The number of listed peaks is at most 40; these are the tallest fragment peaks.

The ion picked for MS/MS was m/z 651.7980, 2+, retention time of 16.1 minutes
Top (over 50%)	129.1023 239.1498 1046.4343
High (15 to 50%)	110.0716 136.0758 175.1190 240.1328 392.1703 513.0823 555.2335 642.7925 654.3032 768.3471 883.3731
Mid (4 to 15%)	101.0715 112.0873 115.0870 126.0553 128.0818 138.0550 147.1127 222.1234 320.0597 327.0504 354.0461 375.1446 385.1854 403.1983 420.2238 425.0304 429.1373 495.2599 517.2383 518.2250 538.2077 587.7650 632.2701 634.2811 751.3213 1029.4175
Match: QKYDNVYGC[+57.0215]R
Reliability: secure
Modifications: carbamidomethylation on C9
Chemical formula: C55H83N17O18S
Error: -0.6 ppm
Share of listed intensity explained: 66%
Bonds covered: 8 of 9
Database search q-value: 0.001
Protein's organism: Plasmodium falciparum
Precursor neutral mass: 1301.581 Da
Peak identities:
175.1190 y1
392.1703 y3
555.2335 y4
654.3032 y5
768.3471 y6
883.3731 y7
1046.4343 y8
587.7650 y9++
420.2238 b3
375.1446 y3-NH3
538.2077 y4-NH3
751.3213 y6-NH3
1029.4175 y8-NH3
239.1498 b2-H2O
240.1328 b2-NH3
403.1983 b3-NH3
517.2383 b4-H2O
518.2250 b4-NH3
632.2701 b5-NH3
101.0715 a1
642.7925 parent-H2O++
112.0873 imm(R-NH3)
136.0758 imm(Y)

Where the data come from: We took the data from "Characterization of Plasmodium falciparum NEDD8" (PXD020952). The sample under study is from Plasmodium falciparum D10. Saponin-isolated asynchronous erythrocytic parasites lysed; anti-HA immunoprecipitation with protein A/G magnetic beads; eluate briefly run into SDS-PAGE, in-gel trypsin digestion, C18 ZipTip desalting; LC-MS/MS on Q Exactive HF with HCD. Sample conditions: strain: D10; material: asexual erythrocytic stage parasites (saponin-isolated); treatment: anti-HA immunoprecipitation; medium: RPMI1640-albumax in human erythrocytes; time: asynchronous culture; extract: anti-HA immunoprecipitate, in-gel trypsin digest. Enzymatic digestion was performed using trypsin. Acquisition details: instrument Q Exactive HF, fragmentation HCD.